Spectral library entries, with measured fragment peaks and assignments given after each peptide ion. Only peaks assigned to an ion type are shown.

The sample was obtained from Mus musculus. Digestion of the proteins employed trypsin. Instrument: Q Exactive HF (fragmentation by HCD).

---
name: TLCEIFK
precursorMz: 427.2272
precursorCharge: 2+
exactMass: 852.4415
peak_mz: [120.081, 129.102, 130.086, 147.113, 187.144, 197.128, 215.138, 233.059, 276.171, 294.181, 318.148, 346.143, 407.266, 536.307, 639.316, 752.401]
intensity: [96, 121, 67, 139, 1000, 34, 93, 94, 42, 278, 37, 173, 73, 37, 414, 69]
annotation: ["F immonium", "y1-H2O", "y1-NH3", "y1", "a2", "b2-H2O", "b2", "internal CE", "y2-H2O", "y2", "b3", "internal LCE", "y3", "y4", "y5", "y6"]
Confidence: 99%

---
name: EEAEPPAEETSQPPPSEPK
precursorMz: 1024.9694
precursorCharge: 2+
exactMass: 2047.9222
peak_mz: [102.055, 201.087, 227.103, 241.082, 244.165, 259.093, 266.150, 298.139, 312.119, 330.131, 355.197, 395.193, 441.163, 459.171, 508.242, 524.235, 557.294, 625.280, 654.346, 747.358, 747.857, 751.398, 786.880, 795.886, 1067.532, 1196.575, 1298.521, 1396.646, 1493.697, 1590.769]
intensity: [26, 67, 19, 30, 140, 48, 29, 50, 61, 55, 20, 60, 19, 30, 55, 34, 32, 29, 83, 22, 27, 429, 47, 1000, 35, 42, 26, 24, 33, 100]
annotation: ["a1", "internal EA", "internal EP", "b2-H2O", "y2", "b2", "internal PPA", "internal AEP", "b3-H2O", "b3", "y3-H2O", "internal AEPP", "b4-H2O", "b4", "internal PPPSE", "internal PPAEE", "y5", "internal PPAEET", "y6", "y14++", "y14++ isotope", "y7", "y15-H2O++", "y15++", "y10", "y11", "b12", "y13", "y14", "y15"]
Confidence: 99%

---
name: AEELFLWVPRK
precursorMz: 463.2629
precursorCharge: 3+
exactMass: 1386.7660
peak_mz: [102.055, 120.081, 129.102, 147.112, 159.091, 173.092, 201.087, 215.139, 233.165, 243.133, 254.161, 259.091, 261.160, 330.129, 343.211, 372.189, 383.240, 390.203, 399.752, 400.266, 473.287, 473.787, 499.335, 685.413, 798.497, 945.567]
intensity: [403, 666, 75, 110, 237, 968, 479, 300, 308, 322, 71, 71, 203, 79, 64, 119, 106, 163, 114, 760, 81, 84, 449, 1000, 466, 272]
annotation: ["E immonium", "F immonium", "y1-H2O", "y1", "W immonium", "a2", "b2", "internal EL-CO", "internal LF-CO", "internal EL", "internal PR", "internal EE", "internal LF", "b3", "y5++", "internal ELF-H2O", "y3-NH3", "internal ELF", "y6++", "y3", "y7++", "y7++ isotope", "y4", "y5", "y6", "y7"]
Confidence: 99%

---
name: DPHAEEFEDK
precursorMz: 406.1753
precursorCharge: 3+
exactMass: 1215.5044
peak_mz: [102.055, 110.072, 120.081, 129.102, 130.086, 147.113, 185.093, 262.139, 373.171, 391.183, 421.178, 538.253, 550.221, 667.297]
intensity: [647, 518, 1000, 879, 542, 686, 166, 470, 683, 318, 122, 333, 155, 139]
annotation: ["E immonium", "H immonium", "F immonium", "y1-H2O", "y1-NH3", "y1", "a2", "y2", "y3-H2O", "y3", "b4", "y4", "b5", "y5"]
Confidence: 99%

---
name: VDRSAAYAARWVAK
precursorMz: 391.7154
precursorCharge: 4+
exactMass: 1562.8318
peak_mz: [129.102, 130.086, 136.076, 147.113, 159.077, 218.150, 401.240, 450.587, 482.771, 488.928, 529.272, 572.315, 600.309, 624.318, 730.433, 801.472]
intensity: [699, 603, 1000, 645, 297, 282, 383, 125, 203, 513, 260, 128, 224, 287, 110, 163]
annotation: ["y1-H2O", "y1-NH3", "Y immonium", "y1", "internal SA", "y2", "y7++", "y12+++", "y8++", "y13+++", "b5", "a6", "b6", "b11++", "y6", "y7"]
Confidence: 99%